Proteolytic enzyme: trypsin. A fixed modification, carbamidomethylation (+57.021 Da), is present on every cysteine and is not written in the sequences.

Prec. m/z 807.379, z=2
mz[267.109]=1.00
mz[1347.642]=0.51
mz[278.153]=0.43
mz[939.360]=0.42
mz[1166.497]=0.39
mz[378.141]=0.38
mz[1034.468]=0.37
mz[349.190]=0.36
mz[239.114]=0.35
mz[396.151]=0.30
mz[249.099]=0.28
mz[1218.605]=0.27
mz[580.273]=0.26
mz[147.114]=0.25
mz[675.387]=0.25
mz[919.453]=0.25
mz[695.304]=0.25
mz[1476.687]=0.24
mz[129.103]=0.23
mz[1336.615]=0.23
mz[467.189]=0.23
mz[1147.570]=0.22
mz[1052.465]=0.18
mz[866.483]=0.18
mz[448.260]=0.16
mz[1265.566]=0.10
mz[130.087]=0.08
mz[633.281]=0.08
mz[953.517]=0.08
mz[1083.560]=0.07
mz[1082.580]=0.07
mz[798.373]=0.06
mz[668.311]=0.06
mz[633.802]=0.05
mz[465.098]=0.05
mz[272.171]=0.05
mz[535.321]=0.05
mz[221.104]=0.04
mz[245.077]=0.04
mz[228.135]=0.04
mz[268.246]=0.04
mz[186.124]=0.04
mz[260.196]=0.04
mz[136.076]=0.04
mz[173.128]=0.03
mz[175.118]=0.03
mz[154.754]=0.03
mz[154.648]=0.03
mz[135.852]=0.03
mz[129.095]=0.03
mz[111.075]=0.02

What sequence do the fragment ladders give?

Precursor (2+) at m/z 807.379: neutral mass 1612.743 Da.

y ions in order from the C-terminus, measured from water plus a proton (19.018):
y1 147.114: +128.096 = K
y2 278.153: +131.039 = M
y3 349.190: +71.037 = A
y4 448.260: +99.070 = V
y6 675.387: +227.127 = possibly A + R, or L/I + N, or Q + V (order not shown)
y8 919.453: +244.066 = possibly D + E (order not shown)
y9 1034.468: +115.015 = D
y10 1147.570: +113.102 = L/I
y11 1218.605: +71.035 = A
y12 1347.642: +129.037 = E
y13 1476.687: +129.045 = E
What remains between the final y ion and the whole peptide (MH+)? 137.06 = H

b-ion ladder, read starting at the N-terminus, from a single proton (1.007):
b2 267.109: +266.102 = possibly E + H (order not shown)
b3 396.151: +129.042 = E
b4 467.189: +71.038 = A
b5 580.273: +113.084 = L/I
b6 695.304: +115.031 = D
b8 939.360: +244.056 = possibly D + E (order not shown)
b10 1166.497: +227.137 = possibly A + R, or L/I + N, or Q + V (order not shown)
b11 1265.566: +99.069 = V
b12 1336.615: +71.049 = A
From the end of the b ladder to the whole peptide (MH+, less water): 259.13 = possibly K + M (order not shown)

So far the sequence reads HEEALD(244.056 Da)(227.137 Da)VAMK, with masses in place of the unread parts. L is written for L/I.

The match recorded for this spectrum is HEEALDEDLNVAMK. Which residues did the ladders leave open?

ED accounts for the 244.056 gap (calc. 244.070).
LN accounts for the 227.137 gap (calc. 227.127).
The peptide's calculated mass is 1612.740 Da.

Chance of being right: 99%
Fragment annotation: 129.103: y1-H2O, 130.087: y1-NH3, 147.114: y1, 228.135: int. LN, 239.114: a2, 245.077: int. DE, 249.099: b2-H2O, 267.109: b2, 278.153: y2, 349.190: y3, 378.141: b3-H2O, 396.151: b3, 448.260: y4, 467.189: b4, 580.273: b5, 633.281: b11(2+), 675.387: y6, 695.304: b6, 798.373: prec-H2O(2+), 919.453: y8, 939.360: b8, 1034.468: y9, 1052.465: b9, 1147.570: y10, 1166.497: b10, 1218.605: y11, 1265.566: b11, 1336.615: b12, 1347.642: y12, 1476.687: y13